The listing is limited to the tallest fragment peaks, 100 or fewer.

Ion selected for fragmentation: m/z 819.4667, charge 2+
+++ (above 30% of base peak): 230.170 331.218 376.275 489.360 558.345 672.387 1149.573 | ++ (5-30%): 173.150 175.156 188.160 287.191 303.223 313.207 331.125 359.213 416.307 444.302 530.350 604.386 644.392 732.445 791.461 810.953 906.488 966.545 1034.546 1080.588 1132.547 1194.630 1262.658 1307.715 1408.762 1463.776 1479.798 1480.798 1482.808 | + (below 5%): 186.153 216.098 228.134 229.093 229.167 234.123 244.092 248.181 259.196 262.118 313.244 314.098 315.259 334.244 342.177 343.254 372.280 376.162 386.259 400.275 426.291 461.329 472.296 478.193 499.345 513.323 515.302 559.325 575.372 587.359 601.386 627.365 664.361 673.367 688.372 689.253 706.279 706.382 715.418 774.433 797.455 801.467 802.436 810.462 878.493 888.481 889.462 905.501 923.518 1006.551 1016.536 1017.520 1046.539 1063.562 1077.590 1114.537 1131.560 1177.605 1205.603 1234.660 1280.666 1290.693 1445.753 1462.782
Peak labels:
216.098  internal SQ
228.134  internal IN
229.093  internal NN
230.170  cleaved tag
234.123  internal NF-CO
244.092  internal QD
262.118  internal NF
303.223  a1
331.125  internal SQD
331.218  b1
342.177  internal INN
376.162  internal NNF
376.275  y1
416.307  a2
426.291  b2-H2O
444.302  b2
478.193  internal FSQD
489.360  y2
530.350  a3
558.345  b3
587.359  y3-NH3
604.386  y3
644.392  a4
672.387  b4
715.418  y4-NH3
732.445  y4
801.467  y5-H2O
802.436  b5-NH3
810.462  parent-H2O²⁺
810.953  parent-NH3²⁺
878.493  a6
888.481  b6-H2O
889.462  b6-NH3
906.488  b6
966.545  y6
1006.551  a7
1016.536  b7-H2O
1017.520  b7-NH3
1034.546  b7
1063.562  y7-NH3
1080.588  y7
1131.560  b8-H2O
1132.547  b8-NH3
1149.573  b8
1177.605  y8-NH3
1194.630  y8
1234.660  a9
1262.658  b9
1290.693  y9-NH3
1307.715  y9
First choice: [TMT6plex]-TINNFSQDIK[TMT6plex]
Match confidence: near certain
Close rivals: none close
Theoretical neutral mass: 1636.9190 Da | Share of listed intensity explained: 76% | Protein match: Plastin-1 (Pls1, Q3V0K9) | Location: 287-296 | Species: Mus musculus | Order not shown by the fragments: F5-S6

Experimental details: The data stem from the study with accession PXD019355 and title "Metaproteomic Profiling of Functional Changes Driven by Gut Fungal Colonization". Sample organism: Mus musculus. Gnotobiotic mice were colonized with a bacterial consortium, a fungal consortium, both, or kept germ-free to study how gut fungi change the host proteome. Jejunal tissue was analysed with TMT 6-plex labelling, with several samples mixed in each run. The sample: material: jejunal tissue. The protein sample was treated with trypsin for digestion. Recorded with HCD fragmentation (instrument: Orbitrap Fusion Lumos).